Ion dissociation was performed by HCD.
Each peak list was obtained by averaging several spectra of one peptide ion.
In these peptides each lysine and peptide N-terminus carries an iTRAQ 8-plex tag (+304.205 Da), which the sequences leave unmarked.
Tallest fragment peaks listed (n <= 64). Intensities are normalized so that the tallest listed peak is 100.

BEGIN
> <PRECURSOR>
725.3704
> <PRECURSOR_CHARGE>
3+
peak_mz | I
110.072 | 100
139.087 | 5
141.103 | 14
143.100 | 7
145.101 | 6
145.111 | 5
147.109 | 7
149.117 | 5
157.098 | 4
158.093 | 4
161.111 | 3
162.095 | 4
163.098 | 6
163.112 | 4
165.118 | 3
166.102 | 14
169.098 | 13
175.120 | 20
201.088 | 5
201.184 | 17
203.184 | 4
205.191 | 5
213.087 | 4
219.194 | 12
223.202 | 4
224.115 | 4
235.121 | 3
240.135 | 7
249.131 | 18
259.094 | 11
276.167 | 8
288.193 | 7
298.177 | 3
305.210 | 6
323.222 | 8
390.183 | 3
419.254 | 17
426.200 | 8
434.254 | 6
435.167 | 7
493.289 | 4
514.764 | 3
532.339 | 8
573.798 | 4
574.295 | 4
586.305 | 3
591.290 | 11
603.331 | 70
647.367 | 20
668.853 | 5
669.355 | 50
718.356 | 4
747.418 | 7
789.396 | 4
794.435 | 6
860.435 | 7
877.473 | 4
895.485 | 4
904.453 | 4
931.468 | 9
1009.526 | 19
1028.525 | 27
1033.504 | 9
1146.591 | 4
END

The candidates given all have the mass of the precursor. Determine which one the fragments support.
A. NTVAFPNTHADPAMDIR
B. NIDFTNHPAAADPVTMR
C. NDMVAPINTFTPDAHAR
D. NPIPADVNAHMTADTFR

Selected: B, NIDFTNHPAAADPVTMR.

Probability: 0.99
Marked peaks:
imm. H 110.072
y5 603.331
y10 1028.525
y1 175.120
b3 647.367
b6 1009.526
b1 419.254
int. PA-CO 141.103
int. PA 169.098
y9 931.468
b2 532.339
int. PAAAD 426.200
y8 860.435
int. PAA 240.135
cleaved tag 305.210
b4 794.435
y11-H2O++ 574.295
int. DP 213.087
b5 895.485
b7++ 573.798
y7 789.396
b5-H2O 877.473
y1-NH3 158.093
b7 1146.591
y6 718.356
y3-NH3 390.183
int. PVT 298.177
int. HP 235.121
y5-NH3 586.305
y10++ 514.764